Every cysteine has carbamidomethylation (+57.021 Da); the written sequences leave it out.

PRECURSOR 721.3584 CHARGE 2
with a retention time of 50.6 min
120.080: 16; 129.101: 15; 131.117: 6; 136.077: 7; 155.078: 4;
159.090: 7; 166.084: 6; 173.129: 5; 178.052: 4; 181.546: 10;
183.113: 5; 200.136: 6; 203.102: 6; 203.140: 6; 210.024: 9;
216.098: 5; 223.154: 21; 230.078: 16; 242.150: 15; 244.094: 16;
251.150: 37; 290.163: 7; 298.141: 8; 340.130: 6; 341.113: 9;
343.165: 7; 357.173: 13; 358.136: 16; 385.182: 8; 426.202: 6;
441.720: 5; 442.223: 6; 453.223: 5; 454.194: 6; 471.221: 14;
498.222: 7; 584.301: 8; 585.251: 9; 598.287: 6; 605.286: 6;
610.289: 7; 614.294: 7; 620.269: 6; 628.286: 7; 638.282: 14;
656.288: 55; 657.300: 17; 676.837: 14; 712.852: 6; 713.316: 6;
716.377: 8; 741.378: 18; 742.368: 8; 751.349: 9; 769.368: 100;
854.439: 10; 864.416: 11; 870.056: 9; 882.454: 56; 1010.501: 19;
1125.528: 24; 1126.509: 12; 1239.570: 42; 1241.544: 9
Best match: HLSCSALLQDNIA
Match probability: 0.99
Modified residues: only the fixed ones
Molecular formula: C60H100N18O21S
Monoisotopic mass: 1440.7031 Da
Precursor error: -0.6 ppm
Matched intensity: 65%
From protein: Lysozyme C (LYZ, P61626)
Position in protein: 96-108
Species: Homo sapiens
Observed mass: 1440.702 Da
Marked peaks:
| m/z | ion |
|---|---|
| 203.140 | y2 |
| 251.150 | b2 |
| 498.222 | b4 |
| 585.251 | b5 |
| 656.288 | b6 |
| 769.368 | b7 |
| 385.182 | b7 2+ |
| 882.454 | b8 |
| 441.720 | b8 2+ |
| 1010.501 | b9 |
| 1125.528 | b10 |
| 1239.570 | b11 |
| 676.837 | b12 2+ |
| 638.282 | b6-H2O |
| 751.349 | b7-H2O |
| 223.154 | a2 |
| 628.286 | a6 |
| 741.378 | a7 |
| 712.852 | parent-NH3 2+ |
| 216.098 | internal-QD-CO |
| 230.078 | internal-DN |
| 242.150 | internal-LQ |
| 244.094 | internal-QD |
| 343.165 | internal-DNI |
| 358.136 | internal-QDN |
| 471.221 | internal-LQDN |
| 442.223 | b8 2+ 13C |

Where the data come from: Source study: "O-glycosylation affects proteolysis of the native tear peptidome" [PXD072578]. The sample was obtained from Homo sapiens. No protease digestion was performed before the peptides were measured. Measured on Orbitrap Eclipse (HCD).